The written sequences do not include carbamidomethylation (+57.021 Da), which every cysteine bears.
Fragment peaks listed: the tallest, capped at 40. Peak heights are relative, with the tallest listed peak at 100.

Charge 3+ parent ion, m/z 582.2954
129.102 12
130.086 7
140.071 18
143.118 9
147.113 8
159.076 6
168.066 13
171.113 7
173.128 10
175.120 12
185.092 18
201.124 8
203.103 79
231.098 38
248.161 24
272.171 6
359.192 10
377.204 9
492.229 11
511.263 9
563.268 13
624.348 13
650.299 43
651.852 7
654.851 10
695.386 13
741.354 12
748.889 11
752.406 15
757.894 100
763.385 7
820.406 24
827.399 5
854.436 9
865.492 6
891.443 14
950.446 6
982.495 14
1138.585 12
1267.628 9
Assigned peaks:
mz,ion
147.113,y(1)
248.161,y(2)
377.204,y(3)
492.229,y(4)
563.268,y(5)
650.299,y(6)
763.385,y(7)
820.406,y(8)
891.443,y(9)
651.852,y(13)++
757.894,y(15)++
231.098,b(2)
741.354,b(7)
854.436,b(8)
982.495,b(10)
129.102,y(1)-H2O
130.086,y(1)-NH3
359.192,y(3)-H2O
748.889,y(15)-H2O++
203.103,a(2)
143.118,int GL-CO
159.076,int SA
171.113,int GL
173.128,int LS-CO
201.124,int LS
511.263,int PDRAA
624.348,int PDRAAL
Match: TEPDRAALAGLSADETK (confident, 99%)
Modified residues: none | Monoisotopic mass: 1743.8639 Da | Error: +0.3 ppm | Explained intensity: 78% | Source protein: Lysine--tRNA ligase (lysS, Q0RPT6) | Position in protein: 522-538 | Precursor neutral mass: 1743.864 Da

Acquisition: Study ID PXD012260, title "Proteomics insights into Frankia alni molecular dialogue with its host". The sample under study is from Frankia alni ACN14a. Sample details: strain: ACN14a. The digestion used trypsin. The instrument used was Q Exactive.